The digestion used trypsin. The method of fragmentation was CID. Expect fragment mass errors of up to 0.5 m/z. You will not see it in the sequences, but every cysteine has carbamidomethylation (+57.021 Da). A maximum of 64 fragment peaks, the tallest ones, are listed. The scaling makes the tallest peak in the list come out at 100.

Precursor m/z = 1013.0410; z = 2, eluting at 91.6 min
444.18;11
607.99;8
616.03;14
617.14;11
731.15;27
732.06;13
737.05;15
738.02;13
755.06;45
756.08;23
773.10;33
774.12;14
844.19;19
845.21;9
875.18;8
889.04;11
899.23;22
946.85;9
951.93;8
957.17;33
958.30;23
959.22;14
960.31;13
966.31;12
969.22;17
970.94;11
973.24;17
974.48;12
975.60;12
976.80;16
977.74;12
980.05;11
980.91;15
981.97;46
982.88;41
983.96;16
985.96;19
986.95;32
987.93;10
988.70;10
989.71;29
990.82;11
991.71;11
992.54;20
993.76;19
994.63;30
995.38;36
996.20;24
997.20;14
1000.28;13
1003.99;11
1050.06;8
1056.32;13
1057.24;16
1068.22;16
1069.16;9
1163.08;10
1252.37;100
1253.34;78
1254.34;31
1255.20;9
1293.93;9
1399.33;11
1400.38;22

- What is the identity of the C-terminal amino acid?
  R, arginine.

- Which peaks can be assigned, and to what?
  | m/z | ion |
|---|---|
| 444.18 | y4 |
| 607.99 | b5-H2O |
| 616.03 | y6 |
| 731.15 | y7 |
| 732.06 | y7 13C |
| 755.06 | b6-H2O |
| 756.08 | b6-H2O 13C |
| 773.10 | b6 |
| 774.12 | b6 13C |
| 844.19 | y8 |
| 845.21 | y8 13C |
| 957.17 | y9 |
| 958.30 | y9 13C |
| 969.22 | b8 |
| 1003.99 | p-H2O(2+) |
| 1056.32 | y10 |
| 1068.22 | b9 |
| 1069.16 | b9 13C |
| 1252.37 | y12 |
| 1253.34 | y12 13C |

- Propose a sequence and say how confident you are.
  * TFFETFPVVLIDGDGIVR [0.99]

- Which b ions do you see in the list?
  b6, b8 and b9.

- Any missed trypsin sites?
  None were missed.

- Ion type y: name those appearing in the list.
  y4, y6, y7, y8, y9, y10 and y12.

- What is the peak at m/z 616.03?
  Identity of m/z 616.03: y6 - the last 6 residues (GDGIVR), charge 1+.